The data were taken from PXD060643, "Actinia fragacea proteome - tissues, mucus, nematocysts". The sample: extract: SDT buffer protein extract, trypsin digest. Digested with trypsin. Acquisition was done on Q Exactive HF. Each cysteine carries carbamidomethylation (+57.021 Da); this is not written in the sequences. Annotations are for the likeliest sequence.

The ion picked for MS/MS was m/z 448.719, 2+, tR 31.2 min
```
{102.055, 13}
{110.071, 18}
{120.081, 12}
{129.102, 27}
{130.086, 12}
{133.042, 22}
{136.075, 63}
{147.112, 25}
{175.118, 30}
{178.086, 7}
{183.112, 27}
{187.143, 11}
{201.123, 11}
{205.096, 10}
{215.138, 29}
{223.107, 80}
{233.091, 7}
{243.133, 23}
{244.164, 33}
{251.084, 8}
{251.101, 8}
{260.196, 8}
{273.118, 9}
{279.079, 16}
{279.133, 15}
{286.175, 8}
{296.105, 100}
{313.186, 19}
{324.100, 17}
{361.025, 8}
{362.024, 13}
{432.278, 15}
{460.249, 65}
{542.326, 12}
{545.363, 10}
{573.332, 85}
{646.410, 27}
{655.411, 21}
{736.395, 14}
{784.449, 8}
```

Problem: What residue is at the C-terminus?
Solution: It is arginine (R).

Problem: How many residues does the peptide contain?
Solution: Its length is 7 residues.

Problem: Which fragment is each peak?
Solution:
133.04,a1
136.08,Y immonium
175.12,y1
273.12,y2-NH3
296.11,a2
324.10,b2
460.25,y4
573.33,y5
736.40,y6

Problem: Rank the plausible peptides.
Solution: CYLGLDR
Match confidence: 98%

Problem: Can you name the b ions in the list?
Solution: b2.